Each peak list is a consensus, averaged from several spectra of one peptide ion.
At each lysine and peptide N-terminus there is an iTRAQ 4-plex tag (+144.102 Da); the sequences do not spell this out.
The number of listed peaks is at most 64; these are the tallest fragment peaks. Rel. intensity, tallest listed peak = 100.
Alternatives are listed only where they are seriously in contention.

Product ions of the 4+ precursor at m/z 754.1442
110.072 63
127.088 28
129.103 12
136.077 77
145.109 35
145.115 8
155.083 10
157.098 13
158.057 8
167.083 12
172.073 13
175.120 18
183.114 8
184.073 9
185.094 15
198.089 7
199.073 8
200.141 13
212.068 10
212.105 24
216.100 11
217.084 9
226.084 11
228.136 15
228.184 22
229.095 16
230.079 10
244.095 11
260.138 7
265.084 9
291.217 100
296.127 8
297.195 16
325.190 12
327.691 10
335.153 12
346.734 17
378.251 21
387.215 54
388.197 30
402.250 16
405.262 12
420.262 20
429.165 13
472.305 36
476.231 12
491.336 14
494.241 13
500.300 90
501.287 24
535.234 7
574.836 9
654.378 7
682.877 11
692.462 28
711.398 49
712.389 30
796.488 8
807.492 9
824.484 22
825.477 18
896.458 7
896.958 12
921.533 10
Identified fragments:
  291.22 y1
  420.26 y2
  692.46 y3
  346.73 y3++
  807.49 y4
  921.53 y5
  574.84 y7++
  896.46 y13++
  387.22 b3
  500.30 b4
  654.38 b6
  711.40 b7
  824.48 b8
  402.25 y2-H2O
  472.31 a4
  796.49 a8
  212.11 internal PGG
  228.14 internal GGI
  325.19 internal NLP
  429.17 internal PSED
  145.11 intact tag
  825.48 b8 M+1
  896.96 y13++ M+1
Peptide: AGNLPGGIINGNPSEDTNNLNDKEK [firm, 99%]
Monoisotopic mass: 3012.5478 Da
Share of listed intensity explained: 48%
Order not fixed by the main ion series: A1-N3, P5-G6, I9-N12, P13-N18, N19-L20

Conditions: Sampled organism(s): Plasmodium falciparum. These are HCD spectra.